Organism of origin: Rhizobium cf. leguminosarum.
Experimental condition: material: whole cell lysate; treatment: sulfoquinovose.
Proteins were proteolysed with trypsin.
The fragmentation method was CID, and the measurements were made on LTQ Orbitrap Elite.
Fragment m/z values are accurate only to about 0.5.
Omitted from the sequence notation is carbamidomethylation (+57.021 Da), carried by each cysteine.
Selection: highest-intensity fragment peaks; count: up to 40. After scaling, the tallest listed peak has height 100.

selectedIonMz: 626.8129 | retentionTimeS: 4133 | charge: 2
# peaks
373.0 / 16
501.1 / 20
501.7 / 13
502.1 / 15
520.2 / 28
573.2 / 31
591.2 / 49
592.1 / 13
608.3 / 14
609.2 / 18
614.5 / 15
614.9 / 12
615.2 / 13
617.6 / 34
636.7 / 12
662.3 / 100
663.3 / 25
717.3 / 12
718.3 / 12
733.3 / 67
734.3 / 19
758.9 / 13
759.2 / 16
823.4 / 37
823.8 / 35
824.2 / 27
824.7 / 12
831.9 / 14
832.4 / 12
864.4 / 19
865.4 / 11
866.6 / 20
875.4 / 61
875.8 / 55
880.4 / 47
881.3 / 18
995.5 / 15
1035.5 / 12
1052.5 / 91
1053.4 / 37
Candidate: SLGDFAPAFEAK
Estimated probability: 0.99
Chemical formula: C58H85N13O18
Error: -1.8 ppm
Bond coverage: 7 of 11
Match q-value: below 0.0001
Fragment annotation: y(6)+ 662.3, y(10)+ 1052.5, y(7)+ 733.3, b(6)+ 591.2, y(8)+ 880.4, y(10)+ M+1 1053.4, parent-H2O++ 617.6, b(6)-H2O+ 573.2, b(5)+ 520.2, y(6)+ M+1 663.3, y(7)+ M+1 734.3, y(8)+ M+1 881.3, b(8)+ 759.2, b(4)+ 373.0, y(9)+ 995.5, b(6)+ M+1 592.1, b(10)+ 1035.5